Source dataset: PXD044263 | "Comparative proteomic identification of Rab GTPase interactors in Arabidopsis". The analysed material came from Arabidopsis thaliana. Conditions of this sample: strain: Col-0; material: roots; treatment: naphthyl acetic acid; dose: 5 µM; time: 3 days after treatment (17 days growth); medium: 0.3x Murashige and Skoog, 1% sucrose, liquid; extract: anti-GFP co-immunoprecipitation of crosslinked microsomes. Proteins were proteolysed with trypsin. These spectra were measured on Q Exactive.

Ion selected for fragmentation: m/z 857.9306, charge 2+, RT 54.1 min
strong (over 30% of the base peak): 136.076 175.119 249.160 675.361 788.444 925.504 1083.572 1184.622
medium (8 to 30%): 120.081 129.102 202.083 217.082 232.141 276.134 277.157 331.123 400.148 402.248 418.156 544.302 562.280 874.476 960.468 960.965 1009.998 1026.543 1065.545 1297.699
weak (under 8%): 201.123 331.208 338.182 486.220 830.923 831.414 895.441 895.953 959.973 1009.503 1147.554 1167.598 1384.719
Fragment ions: y1 = 175.119; y2 = 232.141; y3 = 331.208; y4 = 402.248; y5 = 562.280; y6 = 675.361; y7 = 788.444; y8 = 925.504; y9 = 1026.543; y10 = 1083.572; y11 = 1184.622; y12 = 1297.699; b2 = 217.082; b3 = 331.123; b4 = 418.156; y11-NH3 = 1167.598; b4-H2O = 400.148; internal SL = 201.123; internal NS = 202.083
Peptide matches:
1. TDNSLTGTHLLC[Carbamidomethyl]AVGR, probability 99%
Calculated monoisotopic mass: 1713.8468 Da
Precursor error: -0.1 ppm
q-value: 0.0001
Order taken from the database: T1-D2